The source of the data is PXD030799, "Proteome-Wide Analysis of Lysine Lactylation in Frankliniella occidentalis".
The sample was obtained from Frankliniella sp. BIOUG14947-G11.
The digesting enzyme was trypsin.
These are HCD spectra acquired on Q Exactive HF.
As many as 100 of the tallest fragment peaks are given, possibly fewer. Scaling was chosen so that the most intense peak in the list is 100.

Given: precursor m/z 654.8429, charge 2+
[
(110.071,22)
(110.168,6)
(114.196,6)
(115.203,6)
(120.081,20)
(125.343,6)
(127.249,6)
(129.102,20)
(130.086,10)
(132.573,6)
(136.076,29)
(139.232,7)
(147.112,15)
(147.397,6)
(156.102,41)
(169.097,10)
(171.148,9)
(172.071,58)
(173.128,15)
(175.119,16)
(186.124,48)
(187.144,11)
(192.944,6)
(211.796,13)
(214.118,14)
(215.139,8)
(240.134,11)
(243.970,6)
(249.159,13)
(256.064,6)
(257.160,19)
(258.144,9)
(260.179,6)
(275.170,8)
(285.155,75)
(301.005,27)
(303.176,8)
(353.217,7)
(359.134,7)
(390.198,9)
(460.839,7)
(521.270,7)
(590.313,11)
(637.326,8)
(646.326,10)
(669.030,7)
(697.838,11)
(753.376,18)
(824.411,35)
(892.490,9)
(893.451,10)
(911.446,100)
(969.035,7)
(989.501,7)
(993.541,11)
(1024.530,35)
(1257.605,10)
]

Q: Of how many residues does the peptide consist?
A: Length: 11 residues.

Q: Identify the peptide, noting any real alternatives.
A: GNLLSAYK[Lactyl]DQK
Reliability: highly likely, 90%
Lower-ranked matches: none

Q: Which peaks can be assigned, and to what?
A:
  129.102 y1-H2O
  130.086 y1-NH3
  136.076 imm(Y)
  147.112 y1
  172.071 b2
  257.160 a3
  258.144 y2-NH3
  275.170 y2
  285.155 b3
  390.198 y3
  590.313 y4
  646.326 prec-NH3^2+
  753.376 y5
  824.411 y6
  911.446 y7
  1024.530 y8